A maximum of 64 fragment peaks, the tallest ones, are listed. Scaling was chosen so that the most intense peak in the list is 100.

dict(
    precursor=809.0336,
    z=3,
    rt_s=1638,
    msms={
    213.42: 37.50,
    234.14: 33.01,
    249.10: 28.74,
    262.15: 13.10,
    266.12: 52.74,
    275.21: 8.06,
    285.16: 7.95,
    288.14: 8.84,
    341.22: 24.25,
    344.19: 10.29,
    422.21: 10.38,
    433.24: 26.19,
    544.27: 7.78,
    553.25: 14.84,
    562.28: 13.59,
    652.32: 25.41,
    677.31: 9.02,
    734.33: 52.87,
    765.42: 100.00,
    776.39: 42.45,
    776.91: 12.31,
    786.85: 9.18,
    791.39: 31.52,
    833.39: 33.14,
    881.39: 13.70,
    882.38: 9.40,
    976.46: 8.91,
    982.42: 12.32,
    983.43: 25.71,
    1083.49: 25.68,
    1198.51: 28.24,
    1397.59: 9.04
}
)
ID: HQGVMVGM(+15.99)GLKDC(+57.02)YVGDEAQSK [0.90]
Modifications: oxidation on M8 and carbamidomethylation on C13; Share of listed intensity explained: 44%; Backbone bonds with an ion: 10 of 21; Species: Dreissena polymorpha; Order not fixed by the main ion series: H1-Q2, G3-V4, G7-Y14, A19-Q20, S21-K22
Identified fragments: y2 = 234.14; b2-17 = 249.10; b2 = 266.12; QGV internal = 285.16; y3-18 = 344.19; b4 = 422.21; y4 = 433.24; y5-18 = 544.27; b5 = 553.25; y5 = 562.28; b6 = 652.32; y6 = 677.31; y7 = 734.33; y8 = 833.39

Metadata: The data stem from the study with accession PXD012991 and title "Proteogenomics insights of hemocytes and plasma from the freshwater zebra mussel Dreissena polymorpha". Sample organism: Dreissena polymorpha. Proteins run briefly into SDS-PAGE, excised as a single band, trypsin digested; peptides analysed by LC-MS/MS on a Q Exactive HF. Digestion of the proteins employed trypsin.